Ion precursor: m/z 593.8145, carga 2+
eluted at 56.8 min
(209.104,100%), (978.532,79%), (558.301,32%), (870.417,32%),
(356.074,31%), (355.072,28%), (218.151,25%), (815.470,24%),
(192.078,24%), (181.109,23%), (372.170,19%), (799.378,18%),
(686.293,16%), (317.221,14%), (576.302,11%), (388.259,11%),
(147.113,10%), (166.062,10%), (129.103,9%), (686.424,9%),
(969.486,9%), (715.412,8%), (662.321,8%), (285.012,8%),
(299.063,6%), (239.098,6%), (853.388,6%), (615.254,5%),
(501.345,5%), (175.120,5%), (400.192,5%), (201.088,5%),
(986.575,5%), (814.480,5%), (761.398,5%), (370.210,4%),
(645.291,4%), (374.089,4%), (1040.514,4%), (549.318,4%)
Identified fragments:
ion	m/z
y1	147.113
y2	218.151
y3	317.221
y4	388.259
y5	501.345
y7	686.424
y8	815.470
y9	978.532
y10++	558.301
b2	209.104
b3	372.170
b5	615.254
b6	686.293
b7	799.378
b7++	400.192
b8	870.417
b9	969.486
b10	1040.514
y1-H2O	129.103
b8-NH3	853.388
a2	181.109
internal-NALA	370.210
Top candidate: AHYENALAVAK - 99%
Mods: none | Formula: C53H83N15O16 | Theoretical neutral mass: 1185.6142 Da | Precursor error: +0.2 ppm | Explained intensity: 72% | Bond coverage: 10 of 10 | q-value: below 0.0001 | Source protein: Putative cystathionine gamma-lyase 2 (cth-2, P55216) | Species: Caenorhabditis elegans | Measured neutral mass: 1185.614 Da | Residues whose order the peaks leave open: none

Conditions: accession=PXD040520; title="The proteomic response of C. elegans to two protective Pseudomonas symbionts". Sample species: Caenorhabditis elegans. About 1,500 worms per replicate were lysed with SDS/guanidinium buffer, sonicated with glass beads, reduced, alkylated and digested by SP3. Label-free DDA HCD nanoLC-MS/MS used a 2 h gradient on a 50 cm C18 column with an Orbitrap Fusion Lumos. Recorded for this sample: material: whole body; genotype: wild type; treatment: Pseudomonas lurida MYb11; time: 12 h post L4 (young adult); medium: peptone-free medium plates. The proteins had been digested by trypsin. The peptide ions were fragmented by HCD; the mass spectrometer was Orbitrap Fusion Lumos.